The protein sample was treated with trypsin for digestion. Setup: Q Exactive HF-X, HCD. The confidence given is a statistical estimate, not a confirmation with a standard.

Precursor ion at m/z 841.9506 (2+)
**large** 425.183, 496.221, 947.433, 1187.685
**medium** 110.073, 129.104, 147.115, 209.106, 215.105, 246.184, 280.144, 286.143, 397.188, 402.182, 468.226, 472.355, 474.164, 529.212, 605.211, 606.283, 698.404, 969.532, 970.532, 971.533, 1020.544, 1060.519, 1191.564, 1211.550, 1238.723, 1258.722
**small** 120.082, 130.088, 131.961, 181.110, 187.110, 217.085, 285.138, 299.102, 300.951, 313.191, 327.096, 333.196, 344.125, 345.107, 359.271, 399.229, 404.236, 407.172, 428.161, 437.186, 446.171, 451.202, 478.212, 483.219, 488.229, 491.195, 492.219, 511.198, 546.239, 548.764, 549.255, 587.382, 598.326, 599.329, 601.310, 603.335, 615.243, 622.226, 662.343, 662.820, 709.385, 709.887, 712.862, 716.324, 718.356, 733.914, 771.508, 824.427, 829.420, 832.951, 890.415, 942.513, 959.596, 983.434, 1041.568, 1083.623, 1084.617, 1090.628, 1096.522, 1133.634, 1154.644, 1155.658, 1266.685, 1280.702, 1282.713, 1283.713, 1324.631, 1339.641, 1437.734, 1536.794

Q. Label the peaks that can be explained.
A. 147.115 y1, 246.184 y2, 359.271 y3, 472.355 y4, 587.382 y5, 771.508 y7, 959.596 y9, 1090.628 y10, 1187.685 y11, 1258.722 y12, 698.404 y13^2+, 733.914 y14^2+, 217.085 b2, 425.183 b4, 496.221 b5, 983.434 b10, 492.219 b10^2+, 1096.522 b11, 548.764 b11^2+, 1211.550 b12, 606.283 b12^2+, 1324.631 b13, 662.820 b13^2+, 1437.734 b14, 1536.794 b15, 129.104 y1-18, 130.088 y1-17, 407.172 b4-18, 478.212 b5-18, 483.219 b10-18^2+, 397.188 a4, 468.226 a5, 832.951 precursor-18^2+, 181.110 int. AH-28, 209.106 int. AH, 280.144 int. AHA, 601.310 int. PMSTAI, 110.073 imm(H)

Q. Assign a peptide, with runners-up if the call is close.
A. {"SEAHAPMSTAIDLLVK": "firm"}
Probable second peptide in the scan: DVALQALPHLMTTAAK (2+, m/z 840.48): 215.105 b2, 286.143 b3, 399.229 b4, 598.326 b6, 969.532 y9